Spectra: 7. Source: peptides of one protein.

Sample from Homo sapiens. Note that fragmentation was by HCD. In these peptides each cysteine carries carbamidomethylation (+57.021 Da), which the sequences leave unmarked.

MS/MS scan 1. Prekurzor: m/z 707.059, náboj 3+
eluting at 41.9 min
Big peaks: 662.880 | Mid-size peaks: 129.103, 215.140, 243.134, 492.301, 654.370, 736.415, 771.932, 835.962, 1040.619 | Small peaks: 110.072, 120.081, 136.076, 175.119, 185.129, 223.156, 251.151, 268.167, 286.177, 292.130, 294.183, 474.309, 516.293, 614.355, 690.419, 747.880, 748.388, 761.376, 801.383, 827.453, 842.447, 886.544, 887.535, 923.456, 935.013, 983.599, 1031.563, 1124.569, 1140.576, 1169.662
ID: IATYQAFPPVPNPPRPPTR (99%)
Assigned peaks: [(120.081, "imm. F"), (136.076, "imm. Y"), (175.119, "y1"), (185.129, "b2"), (268.167, "b3-H2O"), (286.177, "b3"), (292.130, "YQ internal"), (294.183, "PPV internal"), (516.293, "y9++"), (614.355, "y11++"), (654.370, "y12-NH3++"), (662.880, "y12++"), (736.415, "y13++"), (771.932, "y14++"), (827.453, "y15-NH3++"), (835.962, "y15++")]

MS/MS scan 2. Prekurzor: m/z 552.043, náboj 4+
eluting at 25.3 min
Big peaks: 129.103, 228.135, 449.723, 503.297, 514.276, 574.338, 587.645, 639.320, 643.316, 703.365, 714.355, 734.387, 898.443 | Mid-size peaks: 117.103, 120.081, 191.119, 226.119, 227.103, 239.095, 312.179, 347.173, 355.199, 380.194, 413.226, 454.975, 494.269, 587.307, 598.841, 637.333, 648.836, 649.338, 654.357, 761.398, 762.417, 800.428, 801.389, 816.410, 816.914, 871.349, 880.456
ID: KVQFAPEKPGPQPSAETTRH (99%)
Assigned peaks: [(120.081, "imm. F"), (226.119, "PQ internal"), (227.103, "PE internal"), (228.135, "VQ internal"), (312.179, "y2"), (347.173, "QFA internal"), (355.199, "PEK internal"), (380.194, "PGPQ internal"), (413.226, "y3"), (449.723, "y8++"), (503.297, "b4"), (514.276, "y4"), (574.338, "b5"), (639.320, "y12++"), (643.316, "y5"), (654.357, "b12++"), (703.365, "y13++"), (714.355, "y6"), (800.428, "b7"), (801.389, "y7"), (816.410, "y15++"), (816.914, "y15++ M+1"), (898.443, "y8")]

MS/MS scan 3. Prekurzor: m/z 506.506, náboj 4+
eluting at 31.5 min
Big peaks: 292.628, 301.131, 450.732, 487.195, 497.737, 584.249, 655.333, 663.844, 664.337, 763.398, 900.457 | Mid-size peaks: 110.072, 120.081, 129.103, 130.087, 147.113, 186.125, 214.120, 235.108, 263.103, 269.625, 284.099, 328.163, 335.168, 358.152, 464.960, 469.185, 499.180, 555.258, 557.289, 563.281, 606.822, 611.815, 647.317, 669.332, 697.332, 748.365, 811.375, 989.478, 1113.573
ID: YHGEPLNVNVHVTNNSTK (99%)
Assigned peaks: [(110.072, "imm. H"), (129.103, "y1-H2O"), (130.087, "y1-NH3"), (147.113, "y1"), (186.125, "NV-CO internal"), (214.120, "NV internal"), (292.628, "b5++"), (301.131, "b2"), (328.163, "NVN internal"), (358.152, "b3"), (450.732, "y8++"), (469.185, "b4-H2O"), (487.195, "b4"), (557.289, "y10++"), (563.281, "y5"), (584.249, "b5"), (606.822, "y11++"), (655.333, "y12-NH3++"), (663.844, "y12++"), (697.332, "b6"), (763.398, "y7"), (811.375, "b7"), (900.457, "y8"), (1113.573, "y10")]

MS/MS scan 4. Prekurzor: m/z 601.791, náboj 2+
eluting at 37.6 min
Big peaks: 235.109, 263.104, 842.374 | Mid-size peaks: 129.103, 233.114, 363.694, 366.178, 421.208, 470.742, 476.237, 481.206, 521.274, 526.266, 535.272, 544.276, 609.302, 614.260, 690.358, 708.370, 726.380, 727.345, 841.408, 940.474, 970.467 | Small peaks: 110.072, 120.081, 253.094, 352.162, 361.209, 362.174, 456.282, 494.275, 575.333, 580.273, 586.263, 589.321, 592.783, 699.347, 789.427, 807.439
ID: DFVDHLDKVD (99%)
Assigned peaks: [(110.072, "imm. H"), (120.081, "imm. F"), (233.114, "y2"), (235.109, "a2"), (253.094, "DH internal"), (263.104, "b2"), (352.162, "VDH internal"), (361.209, "y3"), (362.174, "b3"), (363.694, "y6++"), (366.178, "DHL internal"), (421.208, "y7++"), (456.282, "LDKV internal"), (470.742, "y8++"), (476.237, "y4"), (481.206, "DHLD internal"), (494.275, "HLDK internal"), (526.266, "b9-H2O++"), (535.272, "b9++"), (544.276, "y9++"), (586.263, "a5"), (589.321, "y5"), (592.783, "prec-H2O++"), (614.260, "b5"), (699.347, "a6"), (708.370, "y6-H2O"), (726.380, "y6"), (727.345, "b6"), (841.408, "y7"), (842.374, "b7"), (940.474, "y8"), (970.467, "b8")]

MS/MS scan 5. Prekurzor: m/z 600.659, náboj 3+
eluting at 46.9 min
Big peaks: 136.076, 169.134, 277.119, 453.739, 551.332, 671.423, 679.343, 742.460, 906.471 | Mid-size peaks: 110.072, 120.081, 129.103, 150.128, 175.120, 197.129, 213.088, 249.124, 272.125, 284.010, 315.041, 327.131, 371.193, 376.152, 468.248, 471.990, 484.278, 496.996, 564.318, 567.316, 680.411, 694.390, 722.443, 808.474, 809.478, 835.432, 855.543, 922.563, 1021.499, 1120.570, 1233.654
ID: PVDGVVLVDPDYLKDR (99%)
Assigned peaks: [(136.076, "imm. Y"), (169.134, "a2"), (175.120, "y1"), (197.129, "b2"), (272.125, "VDG internal"), (371.193, "VDGV internal"), (376.152, "PDY internal"), (453.739, "y7++"), (468.248, "b5"), (567.316, "b6"), (694.390, "y5"), (906.471, "y7"), (1021.499, "y8"), (1120.570, "y9"), (1233.654, "y10")]

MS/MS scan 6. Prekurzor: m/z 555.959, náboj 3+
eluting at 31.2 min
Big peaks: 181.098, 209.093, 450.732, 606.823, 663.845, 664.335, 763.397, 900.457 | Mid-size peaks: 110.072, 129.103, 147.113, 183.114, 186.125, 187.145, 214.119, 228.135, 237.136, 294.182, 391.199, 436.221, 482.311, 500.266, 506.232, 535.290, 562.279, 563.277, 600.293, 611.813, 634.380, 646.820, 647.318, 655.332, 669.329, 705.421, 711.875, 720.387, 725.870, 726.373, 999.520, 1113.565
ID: EPLNVNVHVTNNSTK (99%)
Assigned peaks: [(110.072, "imm. H"), (129.103, "y1-H2O"), (147.113, "y1"), (186.125, "NV-CO internal"), (209.093, "b2-H2O"), (214.119, "NV internal"), (228.135, "LN internal"), (237.136, "VH internal"), (436.221, "b4-H2O"), (450.732, "y8++"), (500.266, "y9++"), (535.290, "b5-H2O"), (563.277, "y5"), (606.823, "y11++"), (655.332, "y12-NH3++"), (663.845, "y12++"), (664.335, "y6"), (711.875, "y13-NH3++"), (720.387, "y13++"), (763.397, "y7"), (900.457, "y8"), (999.520, "y9"), (1113.565, "y10")]

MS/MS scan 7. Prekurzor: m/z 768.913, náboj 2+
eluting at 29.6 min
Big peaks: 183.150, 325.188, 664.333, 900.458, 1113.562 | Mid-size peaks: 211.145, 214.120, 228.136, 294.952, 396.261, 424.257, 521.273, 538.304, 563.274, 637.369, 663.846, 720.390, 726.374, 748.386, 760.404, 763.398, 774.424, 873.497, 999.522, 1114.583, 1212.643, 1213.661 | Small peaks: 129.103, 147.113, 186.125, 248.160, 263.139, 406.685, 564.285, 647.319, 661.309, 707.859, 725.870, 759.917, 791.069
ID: PLNVNVHVTNNSTK (99%)
Assigned peaks: [(129.103, "y1-H2O"), (147.113, "y1"), (183.150, "a2"), (186.125, "NV-CO internal"), (211.145, "b2"), (214.120, "NV internal"), (228.136, "LN internal"), (248.160, "y2"), (325.188, "b3"), (396.261, "a4"), (424.257, "b4"), (521.273, "b5-NH3"), (538.304, "b5"), (563.274, "y5"), (637.369, "b6"), (663.846, "y12++"), (664.333, "y6"), (720.390, "y13++"), (759.917, "prec-H2O++"), (760.404, "prec-NH3++"), (763.398, "y7"), (774.424, "b7"), (873.497, "b8"), (900.458, "y8"), (999.522, "y9"), (1113.562, "y10"), (1212.643, "y11")]

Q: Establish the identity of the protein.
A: Beta-arrestin-2 (ARRB2, P32121).

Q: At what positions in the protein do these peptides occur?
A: DFVDHLDKVD (27-36), PVDGVVLVDPDYLKDR (37-52), IATYQAFPPVPNPPRPPTR (82-100), KVQFAPEKPGPQPSAETTRH (171-190), YHGEPLNVNVHVTNNSTK (210-227), EPLNVNVHVTNNSTK (213-227), PLNVNVHVTNNSTK (214-227).

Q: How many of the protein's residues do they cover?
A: 20% of the protein: 83 of 409 residues.